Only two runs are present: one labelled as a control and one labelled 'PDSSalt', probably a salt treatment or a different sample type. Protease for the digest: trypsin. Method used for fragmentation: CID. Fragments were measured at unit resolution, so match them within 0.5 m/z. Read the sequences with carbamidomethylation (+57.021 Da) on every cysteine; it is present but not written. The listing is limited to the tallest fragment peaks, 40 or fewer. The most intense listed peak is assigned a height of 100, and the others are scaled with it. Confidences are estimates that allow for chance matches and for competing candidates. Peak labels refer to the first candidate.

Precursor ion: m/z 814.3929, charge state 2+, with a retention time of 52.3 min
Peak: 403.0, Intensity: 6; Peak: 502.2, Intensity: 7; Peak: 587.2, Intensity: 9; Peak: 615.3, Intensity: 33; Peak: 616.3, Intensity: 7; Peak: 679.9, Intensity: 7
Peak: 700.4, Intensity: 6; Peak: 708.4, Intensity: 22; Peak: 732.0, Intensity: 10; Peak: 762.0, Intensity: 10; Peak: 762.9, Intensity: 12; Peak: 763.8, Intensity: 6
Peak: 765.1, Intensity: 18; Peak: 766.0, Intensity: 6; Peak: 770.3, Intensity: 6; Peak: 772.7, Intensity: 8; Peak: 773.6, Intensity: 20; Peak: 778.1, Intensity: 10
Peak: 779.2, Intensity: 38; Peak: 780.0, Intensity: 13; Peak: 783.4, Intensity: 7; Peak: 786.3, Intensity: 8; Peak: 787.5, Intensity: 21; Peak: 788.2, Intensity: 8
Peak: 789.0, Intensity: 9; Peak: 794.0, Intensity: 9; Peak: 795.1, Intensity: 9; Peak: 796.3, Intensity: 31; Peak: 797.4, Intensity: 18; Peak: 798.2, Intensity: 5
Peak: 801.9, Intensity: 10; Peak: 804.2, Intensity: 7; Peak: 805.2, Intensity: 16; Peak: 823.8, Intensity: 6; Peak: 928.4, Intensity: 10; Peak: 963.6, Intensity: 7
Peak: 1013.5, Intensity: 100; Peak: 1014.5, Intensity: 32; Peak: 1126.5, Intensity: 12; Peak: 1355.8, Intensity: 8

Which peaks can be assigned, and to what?
y5 (700.4) | y6 (787.5) | y8 (1013.5) | y9 (1126.5) | y11^2 (708.4) | y12^2 (765.1) | b4 (502.2) | b5 (615.3) | b8 (928.4) | y6-NH3 (770.3) | a5 (587.2) | precursor-H2O^2 (805.2) | b5+i (616.3) | y8+i (1014.5)

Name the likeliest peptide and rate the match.
VLCELPESYQAYR
Conf.: 0.99

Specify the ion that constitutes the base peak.
You are looking at y8 at m/z 1013.5, which corresponds to the last 8 residues (PESYQAYR), charge 1+.